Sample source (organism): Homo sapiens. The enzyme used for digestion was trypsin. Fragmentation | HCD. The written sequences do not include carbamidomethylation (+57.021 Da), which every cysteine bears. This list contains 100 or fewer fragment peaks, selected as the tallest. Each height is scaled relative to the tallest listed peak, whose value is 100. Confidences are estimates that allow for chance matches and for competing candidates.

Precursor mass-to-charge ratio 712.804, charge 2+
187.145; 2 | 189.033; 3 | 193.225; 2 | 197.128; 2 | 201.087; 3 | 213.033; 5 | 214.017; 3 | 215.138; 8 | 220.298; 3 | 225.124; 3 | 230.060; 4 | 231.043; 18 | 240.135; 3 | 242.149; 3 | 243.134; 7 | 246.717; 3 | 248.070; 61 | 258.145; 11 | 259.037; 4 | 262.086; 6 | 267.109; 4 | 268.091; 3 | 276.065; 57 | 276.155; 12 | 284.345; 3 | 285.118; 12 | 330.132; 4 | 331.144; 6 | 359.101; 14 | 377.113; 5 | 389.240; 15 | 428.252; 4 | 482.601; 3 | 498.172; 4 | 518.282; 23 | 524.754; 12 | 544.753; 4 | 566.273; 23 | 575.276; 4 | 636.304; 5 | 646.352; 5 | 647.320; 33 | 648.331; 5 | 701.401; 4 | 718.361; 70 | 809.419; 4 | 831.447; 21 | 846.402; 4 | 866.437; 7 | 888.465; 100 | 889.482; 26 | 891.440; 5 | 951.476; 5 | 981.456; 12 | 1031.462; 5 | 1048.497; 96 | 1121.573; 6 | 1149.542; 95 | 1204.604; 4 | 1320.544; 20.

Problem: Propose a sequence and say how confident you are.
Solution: N[+0.9840]CTCGLAEELEK (99%)

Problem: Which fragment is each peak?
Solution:
201.087: AE internal
215.138: EL-CO internal
225.124: EL-H2O internal
242.149: GLA internal
243.134: EL internal
248.070: a2
258.145: y2-H2O
259.037: b2-NH3
262.086: CT internal
276.065: b2
276.155: y2
330.132: AEE internal
331.144: CGL internal
359.101: b3-H2O
377.113: b3
389.240: y3
518.282: y4
524.754: y9^2
566.273: y10-H2O^2
575.276: y10^2
647.320: y5
718.361: y6
831.447: y7
888.465: y8
1031.462: y9-NH3
1048.497: y9
1149.542: y10

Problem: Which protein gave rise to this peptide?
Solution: Anamorsin (CIAPIN1, Q6FI81), residues 248 to 259.